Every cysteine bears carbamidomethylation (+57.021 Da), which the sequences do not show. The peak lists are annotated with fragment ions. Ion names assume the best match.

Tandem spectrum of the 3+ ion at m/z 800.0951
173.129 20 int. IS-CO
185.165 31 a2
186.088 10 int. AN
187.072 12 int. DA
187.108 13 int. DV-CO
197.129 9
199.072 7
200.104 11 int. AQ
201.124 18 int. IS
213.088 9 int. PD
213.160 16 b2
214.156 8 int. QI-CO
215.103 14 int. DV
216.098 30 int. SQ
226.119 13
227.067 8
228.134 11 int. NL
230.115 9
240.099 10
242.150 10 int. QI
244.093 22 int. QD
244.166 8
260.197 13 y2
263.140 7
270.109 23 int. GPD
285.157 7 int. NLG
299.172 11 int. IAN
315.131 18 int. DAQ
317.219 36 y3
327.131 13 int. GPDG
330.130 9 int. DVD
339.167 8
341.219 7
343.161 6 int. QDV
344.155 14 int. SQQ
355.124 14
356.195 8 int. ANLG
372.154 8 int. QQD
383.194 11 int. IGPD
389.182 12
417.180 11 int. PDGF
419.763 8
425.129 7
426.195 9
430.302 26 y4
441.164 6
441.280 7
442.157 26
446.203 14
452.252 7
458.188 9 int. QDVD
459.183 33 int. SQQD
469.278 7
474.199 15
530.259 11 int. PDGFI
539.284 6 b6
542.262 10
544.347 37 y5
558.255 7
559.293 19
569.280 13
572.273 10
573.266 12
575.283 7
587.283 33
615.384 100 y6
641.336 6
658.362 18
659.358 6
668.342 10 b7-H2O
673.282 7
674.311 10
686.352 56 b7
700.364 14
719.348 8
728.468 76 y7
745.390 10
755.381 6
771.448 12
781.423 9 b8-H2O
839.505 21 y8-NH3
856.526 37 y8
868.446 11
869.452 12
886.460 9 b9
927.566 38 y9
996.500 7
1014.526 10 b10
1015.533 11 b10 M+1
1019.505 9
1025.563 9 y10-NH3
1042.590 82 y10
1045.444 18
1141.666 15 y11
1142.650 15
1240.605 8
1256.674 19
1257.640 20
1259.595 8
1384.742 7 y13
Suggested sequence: VIGPDGFISQQDVDAQIANLGLK, 0.99
Theoretical neutral mass: 2397.2540 Da
Error: +4.0 ppm
Bonds covered: 15 of 22
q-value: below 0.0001
Order not fixed by the main ion series: V1-I2, G3-G6, I8-S9, Q11-D12, L22-K23

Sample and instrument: The proteins had been digested by trypsin. Fragmentation mode: HCD.